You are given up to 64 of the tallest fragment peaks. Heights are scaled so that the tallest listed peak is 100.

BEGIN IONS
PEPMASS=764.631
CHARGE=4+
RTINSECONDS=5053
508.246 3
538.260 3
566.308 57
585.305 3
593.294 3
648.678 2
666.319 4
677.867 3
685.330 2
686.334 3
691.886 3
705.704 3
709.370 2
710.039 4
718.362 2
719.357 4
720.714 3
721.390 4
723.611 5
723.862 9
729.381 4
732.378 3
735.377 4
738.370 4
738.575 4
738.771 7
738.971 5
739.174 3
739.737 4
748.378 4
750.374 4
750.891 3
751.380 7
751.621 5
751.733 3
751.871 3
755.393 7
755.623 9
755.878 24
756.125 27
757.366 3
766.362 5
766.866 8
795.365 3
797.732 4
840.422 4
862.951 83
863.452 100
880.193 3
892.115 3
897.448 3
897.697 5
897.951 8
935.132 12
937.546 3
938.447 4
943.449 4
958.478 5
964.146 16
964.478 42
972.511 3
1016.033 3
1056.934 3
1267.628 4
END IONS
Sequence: IIAMKEALETDELMQKVSTEEQRESF - fairly high, 90%
PTMs: none | Protein: Uncharacterized protein (CHLRE_10g439900v5, A0A2K3DAF7) | Organism: Chlamydomonas reinhardtii | Residues the ladder does not order: I1-L13, M14-V17, T19-E20
Fragment matches: 538.260 [y4], 648.678 [b17³⁺], 666.319 [y5], 729.381 [b13²⁺], 795.365 [y6], 892.115 [b23³⁺], 935.132 [b24³⁺], 964.146 [b25³⁺], 964.478 [b25³⁺+i], 972.511 [b17²⁺], 1016.033 [b18²⁺]

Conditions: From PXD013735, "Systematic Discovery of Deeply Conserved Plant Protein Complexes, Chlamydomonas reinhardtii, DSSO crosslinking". Taxonomy: Chlamydomonas reinhardtii. Conditions of this sample: run type: fraction series; strain: UTEX 90; material: whole-cell native extract; treatment: DSSO crosslinking (0.5 mM, 1 hour); extract: size exclusion chromatography fraction of native extract; fraction: SEC fraction 15. Digestion of the proteins employed chymotrypsin. MS instrument: Orbitrap Fusion Lumos | fragmentation: CID.